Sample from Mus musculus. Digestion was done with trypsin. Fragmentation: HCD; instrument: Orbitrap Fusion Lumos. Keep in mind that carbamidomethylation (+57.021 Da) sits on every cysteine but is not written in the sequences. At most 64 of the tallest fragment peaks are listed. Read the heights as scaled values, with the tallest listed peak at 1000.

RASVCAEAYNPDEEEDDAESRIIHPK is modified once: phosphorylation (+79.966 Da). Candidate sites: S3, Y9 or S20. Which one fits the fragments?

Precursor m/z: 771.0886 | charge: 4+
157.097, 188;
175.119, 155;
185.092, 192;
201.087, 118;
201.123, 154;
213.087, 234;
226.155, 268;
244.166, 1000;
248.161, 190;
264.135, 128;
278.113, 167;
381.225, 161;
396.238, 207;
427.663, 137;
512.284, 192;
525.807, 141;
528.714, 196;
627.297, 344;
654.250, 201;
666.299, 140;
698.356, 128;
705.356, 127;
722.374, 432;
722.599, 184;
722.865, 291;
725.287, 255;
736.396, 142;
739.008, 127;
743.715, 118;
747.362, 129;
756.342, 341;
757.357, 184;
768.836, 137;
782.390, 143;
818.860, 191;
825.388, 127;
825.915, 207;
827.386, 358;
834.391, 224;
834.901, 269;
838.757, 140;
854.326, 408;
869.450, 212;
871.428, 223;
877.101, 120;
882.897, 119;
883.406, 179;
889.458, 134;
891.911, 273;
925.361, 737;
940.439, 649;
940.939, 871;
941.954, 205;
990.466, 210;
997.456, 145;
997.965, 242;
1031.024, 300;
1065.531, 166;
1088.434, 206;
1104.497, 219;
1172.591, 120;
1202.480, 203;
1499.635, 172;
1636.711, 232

Take b6 at 725.287, b7 at 854.326 and b8 at 925.361: this evidence fits S3 and not Y9. Compatible with b7 at 854.326, b8 at 925.361 and y16++ at 940.439: S3. Not compatible: S20. The location is S3: RAS[Phospho]VCAEAYNPDEEEDDAESRIIHPK.

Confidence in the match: 99%
Fragment ions: 244.166 = y2; 381.225 = y3; 525.807 = y9++; 705.356 = y12++; 834.391 = y14++; 891.911 = y15++; 940.439 = y16++; 627.297 = y16+++; 997.456 = y17++; 654.250 = b5; 725.287 = b6; 854.326 = b7; 427.663 = b7++; 925.361 = b8; 1088.434 = b9; 1202.480 = b10; 226.155 = y2-H2O; 825.388 = y14-H2O++; 882.897 = y15-H2O++; 883.406 = y15-NH3++; 396.238 = b4-H3PO4; 756.342 = b7-H3PO4; 827.386 = b8-H3PO4; 1104.497 = b10-H3PO4; 185.092 = PD-CO internal; 201.087 = AE internal; 213.087 = PD internal; 278.113 = YN internal; 940.939 = y16++ isotope; 997.965 = y17++ isotope